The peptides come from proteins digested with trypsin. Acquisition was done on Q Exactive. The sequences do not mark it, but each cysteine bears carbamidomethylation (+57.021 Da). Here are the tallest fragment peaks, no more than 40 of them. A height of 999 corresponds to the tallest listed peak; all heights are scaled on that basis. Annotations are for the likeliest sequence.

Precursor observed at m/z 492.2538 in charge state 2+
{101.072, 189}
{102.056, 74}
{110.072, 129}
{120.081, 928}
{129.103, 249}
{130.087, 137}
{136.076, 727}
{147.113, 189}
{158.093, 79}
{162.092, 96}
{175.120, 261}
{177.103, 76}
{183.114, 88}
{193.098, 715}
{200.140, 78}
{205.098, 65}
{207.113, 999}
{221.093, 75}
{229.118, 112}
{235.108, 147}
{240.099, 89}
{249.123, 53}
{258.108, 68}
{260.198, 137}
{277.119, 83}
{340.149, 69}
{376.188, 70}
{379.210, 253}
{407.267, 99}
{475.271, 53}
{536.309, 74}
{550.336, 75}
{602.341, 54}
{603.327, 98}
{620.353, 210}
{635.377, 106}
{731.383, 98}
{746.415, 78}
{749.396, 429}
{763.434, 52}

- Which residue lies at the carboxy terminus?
  It is arginine (R).

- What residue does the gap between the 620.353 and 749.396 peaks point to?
  The gap comes to 129.043. The residue that fits is glutamate (E), residue mass 129.043.

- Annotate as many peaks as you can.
  207.113 a2, 120.081 immonium F, 749.396 y6, 175.120 y1, 379.210 y3, 620.353 y5, 101.072 immonium Q, 235.108 b2, 731.383 y6-H2O, 603.327 y5-NH3, 240.099 int EQ-H2O, 277.119 int FE, 158.093 y1-NH3, 177.103 int GF-CO, 102.056 immonium E, 258.108 int EQ, 205.098 int GF, 475.271 y4-NH3, 249.123 int FE-CO

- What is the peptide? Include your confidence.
  SFEQLGFR
Estimated probability: 99%

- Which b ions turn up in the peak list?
  b2.

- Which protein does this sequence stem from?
  U three protein 23 (NCU02748, V5IRI9), residues 14 to 21.

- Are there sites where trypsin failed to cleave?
  No missed sites.